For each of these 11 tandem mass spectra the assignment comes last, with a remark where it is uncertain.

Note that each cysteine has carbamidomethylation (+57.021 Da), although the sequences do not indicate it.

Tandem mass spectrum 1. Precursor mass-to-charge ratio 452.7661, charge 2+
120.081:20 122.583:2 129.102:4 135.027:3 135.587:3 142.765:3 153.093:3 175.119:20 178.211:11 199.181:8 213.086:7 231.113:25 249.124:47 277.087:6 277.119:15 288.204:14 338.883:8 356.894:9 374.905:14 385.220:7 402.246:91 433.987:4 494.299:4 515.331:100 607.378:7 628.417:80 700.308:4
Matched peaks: 175.119 (y1 +R), 288.204 (y2 +L), 402.246 (y3 +N), 515.331 (y4 +I), 628.417 (y5 +L), 277.119 (b2 +EF), 385.220 (y3-NH3), 249.124 (a2), 120.081 (Imm-F)
Shortlist:
* EFLINLR | 85%
Formula: C42H69N11O11 | Matched intensity: 76% | Bond coverage: 5 of 6 | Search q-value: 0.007 | From protein: Endonuclease III homolog (LOC113494734, A0A7E5VLB3)

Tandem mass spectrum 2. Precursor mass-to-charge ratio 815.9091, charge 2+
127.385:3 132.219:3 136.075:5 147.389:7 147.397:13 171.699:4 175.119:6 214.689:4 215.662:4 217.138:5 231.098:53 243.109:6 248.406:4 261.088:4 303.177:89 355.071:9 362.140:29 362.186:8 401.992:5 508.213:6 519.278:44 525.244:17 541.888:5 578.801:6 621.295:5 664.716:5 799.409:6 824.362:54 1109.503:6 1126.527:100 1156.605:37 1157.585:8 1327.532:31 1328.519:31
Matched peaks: 519.278 (y5), 1156.605 (y11), 578.801 (y11(2+)), 231.098 (b2 +TE), 362.140 (b3 +M), 525.244 (internal PNNQA)
Shortlist:
* TEMIPNNQAIPSTSK | 85%
Formula: C68H115N19O25S | Matched intensity: 30% | Bond coverage: 4 of 14 | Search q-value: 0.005 | From protein: Mucin-5AC-like (LOC113496043, A0A7E5VRJ6)

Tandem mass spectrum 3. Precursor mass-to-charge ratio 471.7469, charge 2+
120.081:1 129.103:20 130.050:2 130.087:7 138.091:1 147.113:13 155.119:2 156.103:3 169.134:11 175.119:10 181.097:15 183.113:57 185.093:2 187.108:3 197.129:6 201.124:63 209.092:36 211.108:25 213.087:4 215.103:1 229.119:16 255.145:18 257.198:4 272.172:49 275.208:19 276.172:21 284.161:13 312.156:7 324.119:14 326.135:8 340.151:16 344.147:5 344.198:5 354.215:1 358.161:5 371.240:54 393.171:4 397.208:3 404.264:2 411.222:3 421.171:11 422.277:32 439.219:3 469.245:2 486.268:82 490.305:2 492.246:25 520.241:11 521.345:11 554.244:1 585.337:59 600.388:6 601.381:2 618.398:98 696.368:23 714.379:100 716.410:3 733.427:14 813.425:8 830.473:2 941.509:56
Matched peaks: 175.119 (y1 +R), 272.172 (y2 +P), 371.240 (y3 +V), 486.268 (y4 +D), 585.337 (y5 +V), 714.379 (y6 +E), 229.119 (b2 +EV), 358.161 (b3 +E), 255.145 (y2-NH3), 354.215 (y3-NH3), 469.245 (y4-NH3), 696.368 (y6-H2O), 211.108 (b2-H2O), 340.151 (b3-H2O), 439.219 (b4-H2O), 554.244 (b5-H2O), 201.124 (a2), 169.134 (internal VP-CO), 187.108 (internal VD-CO), 197.129 (internal VP), 215.103 (internal VD), 312.156 (internal DVP), 326.135 (internal EVD-H2O), 344.147 (internal EVD), 411.222 (internal VDVP)
Shortlist:
* EVEVDVPR | 98%
Formula: C40H67N11O15 | Matched intensity: 52% | Bond coverage: 6 of 7 | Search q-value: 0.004 | From protein: UBX domain-containing protein 6 isoform X1 (LOC113499144, A0A7E5W434)

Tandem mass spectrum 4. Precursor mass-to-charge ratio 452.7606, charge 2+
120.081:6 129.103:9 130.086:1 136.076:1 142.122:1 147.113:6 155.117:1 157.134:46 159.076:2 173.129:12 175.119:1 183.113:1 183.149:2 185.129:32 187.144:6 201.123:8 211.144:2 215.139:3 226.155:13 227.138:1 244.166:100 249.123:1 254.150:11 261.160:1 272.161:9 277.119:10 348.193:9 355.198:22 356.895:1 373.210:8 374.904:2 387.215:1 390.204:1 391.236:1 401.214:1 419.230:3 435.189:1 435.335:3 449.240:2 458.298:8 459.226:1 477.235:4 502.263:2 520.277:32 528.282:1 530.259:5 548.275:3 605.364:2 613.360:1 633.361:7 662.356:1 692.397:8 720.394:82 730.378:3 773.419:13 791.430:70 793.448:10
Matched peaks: 147.113 (y1 +K), 244.166 (y2 +P), 373.210 (y3 +E), 520.277 (y4 +F), 633.361 (y5 +I), 720.394 (y6 +S), 791.430 (y7 +A), 185.129 (b2 +IA), 272.161 (b3 +S), 129.103 (y1-H2O), 130.086 (y1-NH3), 226.155 (y2-H2O), 227.138 (y2-NH3), 355.198 (y3-H2O), 502.263 (y4-H2O), 773.419 (y7-H2O), 387.215 (y7-H2O(2+)), 254.150 (b3-H2O), 157.134 (a2), 159.076 (internal AS), 173.129 (internal SI-CO), 183.113 (internal SI-H2O), 201.123 (internal SI), 249.123 (internal FE-CO), 261.160 (internal IF), 277.119 (internal FE), 348.193 (internal SIF), 390.204 (internal IFE), 419.230 (internal ASIF), 477.235 (internal SIFE), 120.081 (Imm-F)
Shortlist:
* IASIFEPK | 98%
Formula: C43H69N9O12 | Matched intensity: 88% | Bond coverage: 7 of 7 | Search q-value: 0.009 | From protein: Uncharacterized protein LOC113508942 isoform X1 (LOC113508942, A0A7E5X5Q3)

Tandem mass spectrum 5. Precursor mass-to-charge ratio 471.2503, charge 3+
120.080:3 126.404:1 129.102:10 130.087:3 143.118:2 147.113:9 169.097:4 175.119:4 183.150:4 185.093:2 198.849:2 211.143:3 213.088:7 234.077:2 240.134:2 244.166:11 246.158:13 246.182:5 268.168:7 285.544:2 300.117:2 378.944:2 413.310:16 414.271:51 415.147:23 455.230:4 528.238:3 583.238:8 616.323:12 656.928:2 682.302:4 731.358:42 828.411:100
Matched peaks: no ion series assigned
Shortlist: no confident match

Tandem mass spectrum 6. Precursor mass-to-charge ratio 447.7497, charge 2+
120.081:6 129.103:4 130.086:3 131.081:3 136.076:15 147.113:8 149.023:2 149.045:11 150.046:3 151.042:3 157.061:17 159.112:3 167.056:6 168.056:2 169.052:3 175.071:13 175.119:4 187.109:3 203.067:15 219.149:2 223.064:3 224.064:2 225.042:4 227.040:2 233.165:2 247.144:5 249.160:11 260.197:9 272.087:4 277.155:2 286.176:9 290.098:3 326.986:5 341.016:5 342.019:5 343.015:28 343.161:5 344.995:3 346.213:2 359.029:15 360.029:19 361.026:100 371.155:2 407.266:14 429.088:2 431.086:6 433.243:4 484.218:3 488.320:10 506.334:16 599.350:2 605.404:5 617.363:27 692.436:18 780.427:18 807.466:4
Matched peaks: 147.113 (y1 +K), 260.197 (y2 +L), 407.266 (y3 +F), 506.334 (y4 +V), 605.404 (y5 +V), 692.436 (y6 +S), 807.466 (y7 +D), 203.067 (b2 +SD), 290.098 (b3 +S), 129.103 (y1-H2O), 130.086 (y1-NH3), 272.087 (b3-H2O), 371.155 (b4-H2O), 175.071 (a2), 286.176 (internal SVV), 346.213 (internal VVF), 433.243 (internal SVVF), 120.081 (Imm-F)
Shortlist:
* SDSVVFLK | 99%
Formula: C41H67N9O13 | Matched intensity: 28% | Bond coverage: 7 of 7 | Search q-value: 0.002

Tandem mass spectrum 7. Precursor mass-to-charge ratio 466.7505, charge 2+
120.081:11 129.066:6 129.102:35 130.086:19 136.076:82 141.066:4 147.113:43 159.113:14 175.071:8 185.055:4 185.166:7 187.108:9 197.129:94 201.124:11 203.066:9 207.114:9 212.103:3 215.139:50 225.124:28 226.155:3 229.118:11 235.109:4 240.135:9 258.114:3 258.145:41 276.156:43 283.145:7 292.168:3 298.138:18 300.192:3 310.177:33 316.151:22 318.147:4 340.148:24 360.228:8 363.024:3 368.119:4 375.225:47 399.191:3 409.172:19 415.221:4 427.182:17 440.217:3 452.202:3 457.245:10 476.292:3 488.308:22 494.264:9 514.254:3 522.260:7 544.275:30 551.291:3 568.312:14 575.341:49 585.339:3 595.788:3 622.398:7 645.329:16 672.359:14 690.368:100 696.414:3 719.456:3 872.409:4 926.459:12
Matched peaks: 147.113 (y1 +K), 276.156 (y2 +E), 375.225 (y3 +V), 488.308 (y4 +L), 575.341 (y5 +S), 690.368 (y6 +D), 129.102 (y1-H2O), 130.086 (y1-NH3), 258.145 (y2-H2O), 672.359 (y6-H2O), 225.124 (b2-H2O), 340.148 (b3-H2O), 427.182 (b4-H2O), 215.139 (a2), 175.071 (internal DS-CO), 185.055 (internal DS-H2O), 201.124 (internal SL), 203.066 (internal DS), 229.118 (internal LD), 298.138 (internal LDS-H2O), 300.192 (internal SLV), 316.151 (internal LDS), 415.221 (internal DSLV)
Shortlist:
* ELDSLVEK | 98%
Formula: C40H69N9O16 | Matched intensity: 57% | Bond coverage: 6 of 7 | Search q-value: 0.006 | From protein: RE1-silencing transcription factor-like isoform X4 (LOC113493546, A0A7E5VGK3)

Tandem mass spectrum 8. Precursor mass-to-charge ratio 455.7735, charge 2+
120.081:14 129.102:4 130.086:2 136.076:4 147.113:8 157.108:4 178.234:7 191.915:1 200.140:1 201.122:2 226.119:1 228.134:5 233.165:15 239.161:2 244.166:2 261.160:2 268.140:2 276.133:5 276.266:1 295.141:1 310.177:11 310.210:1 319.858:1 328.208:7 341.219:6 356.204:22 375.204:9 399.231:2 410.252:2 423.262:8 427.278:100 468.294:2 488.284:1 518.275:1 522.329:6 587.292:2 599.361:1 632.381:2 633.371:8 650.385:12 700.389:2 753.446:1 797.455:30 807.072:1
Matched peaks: 147.113 (y1 +K), 310.177 (y2 +Y), 423.262 (y3 +L), 522.329 (y4 +V), 650.385 (y5 +Q), 797.455 (y6 +F), 399.231 (y6(2+)), 261.160 (b2 +IF), 488.284 (b4 +QV), 129.102 (y1-H2O), 130.086 (y1-NH3), 233.165 (a2), 341.219 (internal QVL), 375.204 (internal FQV), 120.081 (Imm-F), 136.076 (Imm-Y)
Shortlist:
* IFQVLYK | 95%
Formula: C46H71N9O10 | Matched intensity: 41% | Bond coverage: 6 of 6 | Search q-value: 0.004

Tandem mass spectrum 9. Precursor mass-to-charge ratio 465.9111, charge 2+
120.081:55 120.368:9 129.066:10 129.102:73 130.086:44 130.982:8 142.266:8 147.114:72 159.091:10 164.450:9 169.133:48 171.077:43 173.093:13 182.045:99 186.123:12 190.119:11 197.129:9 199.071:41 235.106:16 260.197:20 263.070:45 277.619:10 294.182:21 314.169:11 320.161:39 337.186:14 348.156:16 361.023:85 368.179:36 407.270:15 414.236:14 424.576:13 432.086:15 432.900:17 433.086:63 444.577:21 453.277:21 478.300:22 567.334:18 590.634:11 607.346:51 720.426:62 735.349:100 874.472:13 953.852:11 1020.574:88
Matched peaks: no ion series assigned
Shortlist: no peptide assigned

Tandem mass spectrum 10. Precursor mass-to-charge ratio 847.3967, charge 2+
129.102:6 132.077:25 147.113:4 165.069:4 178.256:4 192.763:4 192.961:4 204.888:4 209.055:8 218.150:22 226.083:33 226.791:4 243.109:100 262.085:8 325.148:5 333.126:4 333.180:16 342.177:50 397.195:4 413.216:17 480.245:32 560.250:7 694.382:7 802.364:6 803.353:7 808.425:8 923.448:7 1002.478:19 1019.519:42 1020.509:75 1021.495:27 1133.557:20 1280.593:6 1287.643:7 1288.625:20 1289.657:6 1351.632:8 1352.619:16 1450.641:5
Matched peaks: no ion series assigned
Shortlist: none found

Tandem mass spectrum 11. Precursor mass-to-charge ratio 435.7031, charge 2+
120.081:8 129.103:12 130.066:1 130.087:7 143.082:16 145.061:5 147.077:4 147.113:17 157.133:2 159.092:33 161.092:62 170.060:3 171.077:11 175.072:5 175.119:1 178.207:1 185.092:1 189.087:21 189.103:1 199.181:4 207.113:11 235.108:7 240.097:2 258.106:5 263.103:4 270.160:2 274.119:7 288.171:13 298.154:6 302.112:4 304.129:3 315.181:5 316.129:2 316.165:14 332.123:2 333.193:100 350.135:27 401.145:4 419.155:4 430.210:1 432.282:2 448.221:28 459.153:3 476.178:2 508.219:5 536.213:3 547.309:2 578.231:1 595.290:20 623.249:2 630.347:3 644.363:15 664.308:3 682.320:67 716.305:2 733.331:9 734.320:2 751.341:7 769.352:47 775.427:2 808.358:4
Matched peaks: 147.113 (y1 +K), 333.193 (y2 +W), 448.221 (y3 +D), 595.290 (y4 +F), 682.320 (y5 +S), 769.352 (y6 +S), 189.087 (b2 +TS), 129.103 (y1-H2O), 130.087 (y1-NH3), 315.181 (y2-H2O), 316.165 (y2-NH3), 430.210 (y3-H2O), 664.308 (y5-H2O), 751.341 (y6-H2O), 171.077 (b2-H2O), 258.106 (b3-H2O), 161.092 (a2), 147.077 (internal SS-CO), 175.072 (internal SS), 207.113 (internal SF-CO), 235.108 (internal SF), 263.103 (internal FD), 274.119 (internal DW-CO), 302.112 (internal DW), 332.123 (internal SFD-H2O), 350.135 (internal SFD), 536.213 (internal SFDW), 120.081 (Imm-F), 159.092 (Imm-W)
Shortlist:
* TSSFDWK | 98%
Formula: C40H55N9O13 | Matched intensity: 81% | Bond coverage: 6 of 6 | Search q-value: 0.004 | From protein: Acyl-coenzyme A oxidase (LOC113508797, A0A7E5X5H0)

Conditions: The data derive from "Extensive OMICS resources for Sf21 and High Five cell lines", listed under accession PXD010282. Species in the dataset: Spodoptera frugiperda and Trichoplusia ni. Cell pellets lysed by sonication in RapiGest, reduced/alkylated, TCA precipitated, LysC/trypsin digested, HLB desalted, offline high-pH RP fractionation into 10 pooled fractions; nanoLC-MS/MS DDA HCD on Orbitrap Fusion Lumos. Proteolysis was carried out with trypsin. The software merged each recognised isotope cluster into one peak at charge 1.